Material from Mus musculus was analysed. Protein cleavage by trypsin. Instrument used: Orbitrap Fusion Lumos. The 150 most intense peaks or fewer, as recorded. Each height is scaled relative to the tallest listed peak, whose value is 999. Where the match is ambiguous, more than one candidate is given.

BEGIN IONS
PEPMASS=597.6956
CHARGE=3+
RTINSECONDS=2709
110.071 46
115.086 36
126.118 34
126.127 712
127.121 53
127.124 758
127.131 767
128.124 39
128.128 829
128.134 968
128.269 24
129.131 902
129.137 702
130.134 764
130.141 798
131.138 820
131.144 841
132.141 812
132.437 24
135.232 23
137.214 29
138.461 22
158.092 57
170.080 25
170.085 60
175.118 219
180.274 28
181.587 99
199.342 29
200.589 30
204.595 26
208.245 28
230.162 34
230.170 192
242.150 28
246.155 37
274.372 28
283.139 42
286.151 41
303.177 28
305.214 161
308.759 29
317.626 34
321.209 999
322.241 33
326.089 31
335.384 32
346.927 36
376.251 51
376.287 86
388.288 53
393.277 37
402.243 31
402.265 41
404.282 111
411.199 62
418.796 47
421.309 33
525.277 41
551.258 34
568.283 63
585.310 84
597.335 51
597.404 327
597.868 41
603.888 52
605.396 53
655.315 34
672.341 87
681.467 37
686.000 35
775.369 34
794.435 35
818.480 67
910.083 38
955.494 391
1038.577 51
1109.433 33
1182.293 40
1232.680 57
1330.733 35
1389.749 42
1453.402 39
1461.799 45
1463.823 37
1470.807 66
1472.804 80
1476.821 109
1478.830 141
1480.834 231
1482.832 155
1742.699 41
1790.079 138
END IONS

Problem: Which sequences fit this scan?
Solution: (+304.21)-VK(+304.21)PSVSPANQR
Probability correct: 0.99

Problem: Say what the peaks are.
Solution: [(126.118, "reporter ion"), (126.127, "reporter ion"), (127.121, "reporter ion"), (127.124, "reporter ion"), (127.131, "reporter ion"), (128.124, "reporter ion"), (128.128, "reporter ion"), (128.134, "reporter ion"), (129.131, "reporter ion"), (129.137, "reporter ion"), (130.134, "reporter ion"), (130.141, "reporter ion"), (131.138, "reporter ion"), (131.144, "reporter ion"), (132.141, "reporter ion"), (158.092, "y1-NH3"), (175.118, "y1"), (283.139, "int(PAN)"), (286.151, "y2-NH3"), (303.177, "y2"), (305.214, "tag ion"), (376.287, "a1"), (404.282, "b1"), (411.199, "int(PANQ)"), (418.796, "b2++"), (568.283, "y5-NH3"), (585.310, "y5"), (603.888, "b6++"), (655.315, "y6-NH3"), (672.341, "y6"), (955.494, "y9")]